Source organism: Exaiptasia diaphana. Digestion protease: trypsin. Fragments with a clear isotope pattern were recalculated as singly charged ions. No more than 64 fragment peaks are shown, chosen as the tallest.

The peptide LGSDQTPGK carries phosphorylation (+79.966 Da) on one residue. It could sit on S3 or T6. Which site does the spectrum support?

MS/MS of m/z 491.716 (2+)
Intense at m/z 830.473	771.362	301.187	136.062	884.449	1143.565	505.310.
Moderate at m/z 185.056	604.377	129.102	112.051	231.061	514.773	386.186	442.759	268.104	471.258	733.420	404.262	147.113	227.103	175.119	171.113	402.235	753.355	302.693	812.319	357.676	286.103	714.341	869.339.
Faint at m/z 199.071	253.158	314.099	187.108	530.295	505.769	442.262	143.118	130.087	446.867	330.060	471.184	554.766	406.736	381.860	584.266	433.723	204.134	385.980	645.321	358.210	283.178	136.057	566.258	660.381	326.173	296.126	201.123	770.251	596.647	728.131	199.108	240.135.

The peptide is LGS(ph)DQTPGK; the site is S3. The fragment evidence, y4 at 402.235, y5 at 530.295 and y6 at 645.321, agrees with S3 but not with T6.

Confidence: almost certain
Marked peaks:
* 147.113 = y1 +K
* 204.134 = y2 +G
* 301.187 = y3 +P
* 402.235 = y4 +T
* 530.295 = y5 +Q
* 645.321 = y6 +D
* 812.319 = y7 +S(ph)
* 869.339 = y8 +G
* 171.113 = b2 +LG
* 129.102 = y1-H2O
* 130.087 = y1-NH3
* 187.108 = y2-NH3
* 283.178 = y3-H2O
* 714.341 = y7-H3PO4
* 357.676 = y7-H3PO4 2+
* 771.362 = y8-H3PO4
* 386.186 = y8-H3PO4 2+
* 240.135 = b3-H3PO4
* 584.266 = b6-H3PO4
* 143.118 = a2